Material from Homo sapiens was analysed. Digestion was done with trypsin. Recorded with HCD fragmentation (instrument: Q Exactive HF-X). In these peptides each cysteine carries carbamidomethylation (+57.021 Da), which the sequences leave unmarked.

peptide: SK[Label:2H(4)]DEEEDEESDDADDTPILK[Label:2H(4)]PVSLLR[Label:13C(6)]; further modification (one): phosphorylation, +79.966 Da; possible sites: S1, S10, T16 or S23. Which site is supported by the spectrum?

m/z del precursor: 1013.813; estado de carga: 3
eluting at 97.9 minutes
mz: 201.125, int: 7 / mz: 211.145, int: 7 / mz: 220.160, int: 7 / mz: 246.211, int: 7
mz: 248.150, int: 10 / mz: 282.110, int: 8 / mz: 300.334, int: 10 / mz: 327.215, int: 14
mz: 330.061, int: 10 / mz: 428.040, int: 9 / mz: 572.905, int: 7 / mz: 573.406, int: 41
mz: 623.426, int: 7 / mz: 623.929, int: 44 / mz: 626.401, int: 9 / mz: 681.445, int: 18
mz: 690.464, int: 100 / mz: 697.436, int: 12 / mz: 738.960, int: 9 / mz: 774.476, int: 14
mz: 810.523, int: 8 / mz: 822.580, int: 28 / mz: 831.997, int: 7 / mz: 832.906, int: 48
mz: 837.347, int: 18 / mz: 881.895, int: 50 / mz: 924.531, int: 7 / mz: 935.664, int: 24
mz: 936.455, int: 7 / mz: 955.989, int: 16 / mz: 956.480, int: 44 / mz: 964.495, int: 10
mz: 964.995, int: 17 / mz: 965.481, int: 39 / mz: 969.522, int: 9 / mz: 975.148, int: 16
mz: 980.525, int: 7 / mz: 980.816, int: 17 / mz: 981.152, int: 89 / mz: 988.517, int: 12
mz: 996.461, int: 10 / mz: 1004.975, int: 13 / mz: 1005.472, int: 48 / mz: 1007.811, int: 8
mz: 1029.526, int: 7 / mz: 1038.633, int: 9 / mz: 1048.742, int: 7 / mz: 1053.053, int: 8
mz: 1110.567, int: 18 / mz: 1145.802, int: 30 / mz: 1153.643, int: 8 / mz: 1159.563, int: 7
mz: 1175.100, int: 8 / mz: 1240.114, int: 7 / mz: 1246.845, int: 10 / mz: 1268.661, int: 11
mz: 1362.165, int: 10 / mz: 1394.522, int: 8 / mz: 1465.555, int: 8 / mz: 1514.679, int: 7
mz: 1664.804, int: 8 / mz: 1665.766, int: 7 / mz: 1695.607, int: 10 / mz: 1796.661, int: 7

S10 fits y11²⁺ at 623.929, y12²⁺ at 681.445 and y14²⁺ at 774.476; the alternative, T16, fails to. The site that agrees with b2 at 220.160, b7 at 837.347 and y20²⁺ at 1159.563 is S10 and not S1. The ions y10²⁺ at 573.406, y11²⁺ at 623.929 and y6 at 690.464 fit S10 and not S23. Site: S10. Peptide: SK[Label:2H(4)]DEEEDEES[Phospho]DDADDTPILK[Label:2H(4)]PVSLLR[Label:13C(6)].

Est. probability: 99%
Ions assigned:
690.464 y6
981.152 prec-H3PO4³⁺
623.929 y11²⁺
573.406 y10²⁺
1145.802 y10
822.580 y7
935.664 y8
681.445 y12²⁺
837.347 b7
1110.567 y20-H3PO4²⁺
964.995 y17-NH3²⁺+i
774.476 y14²⁺
988.517 y18-H3PO4²⁺
1695.607 b15-H3PO4
1246.845 y11
964.495 y17-NH3²⁺
738.960 y13²⁺
1053.053 y19-H3PO4²⁺
1175.100 y21-H3PO4²⁺
1007.811 prec-H2O³⁺
1465.555 b13-H3PO4
1394.522 b12-H3PO4
1796.661 b16-H3PO4
201.125 int(SL)
211.145 int(PI)
831.997 y15²⁺
1159.563 y20²⁺
220.160 b2
246.211 int(LK[Label:2H(4)])
1048.742 y9